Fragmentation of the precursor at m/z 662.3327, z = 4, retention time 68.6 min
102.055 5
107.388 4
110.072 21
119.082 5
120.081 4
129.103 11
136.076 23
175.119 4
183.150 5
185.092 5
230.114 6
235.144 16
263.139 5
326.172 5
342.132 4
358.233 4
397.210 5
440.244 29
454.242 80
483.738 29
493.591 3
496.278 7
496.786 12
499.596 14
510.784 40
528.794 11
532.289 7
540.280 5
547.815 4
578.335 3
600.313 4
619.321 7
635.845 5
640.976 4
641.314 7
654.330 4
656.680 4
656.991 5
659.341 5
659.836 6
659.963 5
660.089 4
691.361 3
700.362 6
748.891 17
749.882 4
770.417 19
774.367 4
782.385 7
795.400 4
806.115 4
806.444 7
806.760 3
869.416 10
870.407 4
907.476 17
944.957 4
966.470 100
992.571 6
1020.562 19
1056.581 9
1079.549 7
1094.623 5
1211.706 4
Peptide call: VYPLDAVYDNPEDVPEDVKANKR - very likely, 90%
Calculated mass: 2645.2973 Da
Explained intensity: 19%
Cleavages seen: 9 of 22
Interpreted peaks: 136.076 Y immonium; 748.891 y13(2+); 235.144 a2; 499.596 y13(3+); 528.794 y9(2+); 1056.581 y9; 700.362 y12(2+); 263.139 b2; 635.845 y11(2+); 102.055 E immonium; 659.341 b6; 175.119 y1; 795.400 y21(3+); 944.957 y16(2+); 358.233 y6(2+); 691.361 y12-18(2+)

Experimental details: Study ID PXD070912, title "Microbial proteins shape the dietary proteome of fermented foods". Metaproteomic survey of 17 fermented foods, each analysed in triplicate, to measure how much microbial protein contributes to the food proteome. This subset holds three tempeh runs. Recorded for this sample: material: tempeh; extract: SDS lysate, S-Trap tryptic peptides. The peptides result from digestion with trypsin. The mass spectrometer used was Orbitrap Exploris 480, with HCD as the fragmentation method.